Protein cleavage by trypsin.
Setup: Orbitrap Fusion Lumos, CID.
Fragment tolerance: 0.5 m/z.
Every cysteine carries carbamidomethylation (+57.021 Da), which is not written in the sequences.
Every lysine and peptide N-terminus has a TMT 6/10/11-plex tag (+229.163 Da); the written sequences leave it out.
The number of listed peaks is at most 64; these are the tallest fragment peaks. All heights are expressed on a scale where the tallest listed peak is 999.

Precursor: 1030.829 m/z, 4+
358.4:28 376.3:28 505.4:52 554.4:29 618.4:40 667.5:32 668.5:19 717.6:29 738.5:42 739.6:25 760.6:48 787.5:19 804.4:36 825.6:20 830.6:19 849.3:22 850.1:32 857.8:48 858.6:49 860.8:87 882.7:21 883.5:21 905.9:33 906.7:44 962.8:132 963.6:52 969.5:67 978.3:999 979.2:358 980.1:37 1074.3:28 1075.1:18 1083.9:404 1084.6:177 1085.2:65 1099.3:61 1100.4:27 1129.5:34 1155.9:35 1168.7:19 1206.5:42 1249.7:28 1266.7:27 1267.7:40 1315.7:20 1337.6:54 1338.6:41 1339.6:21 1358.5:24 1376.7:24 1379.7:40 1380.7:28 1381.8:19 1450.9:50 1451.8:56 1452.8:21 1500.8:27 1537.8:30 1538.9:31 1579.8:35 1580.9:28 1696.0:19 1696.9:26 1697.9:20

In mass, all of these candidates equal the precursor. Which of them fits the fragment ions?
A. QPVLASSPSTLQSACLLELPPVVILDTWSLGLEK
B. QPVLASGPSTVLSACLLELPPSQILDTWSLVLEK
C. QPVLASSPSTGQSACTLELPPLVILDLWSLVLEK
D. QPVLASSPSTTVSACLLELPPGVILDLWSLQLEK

QPVLASGPSTVLSACLLELPPSQILDTWSLVLEK, labeled B. The number of matched b and y ions is 8 for A, 19 for B, 10 for C and 9 for D.

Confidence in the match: 0.99
Interpreted peaks: 376.3 (y1) | 505.4 (y2) | 554.4 (b3) | 618.4 (y3) | 667.5 (b4) | 717.6 (y4) | 738.5 (b5) | 739.6 (b5 iso1) | 825.6 (b6) | 830.6 (y5) | 882.7 (b7) | 962.8 (b17²⁺) | 978.3 (y15²⁺) | 1083.9 (b19²⁺) | 1099.3 (y17²⁺) | 1155.9 (y18²⁺) | 1249.7 (b11-NH3) | 1266.7 (b11) | 1379.7 (b12) | 1380.7 (b12 iso1) | 1537.8 (b14) | 1538.9 (b14 iso1)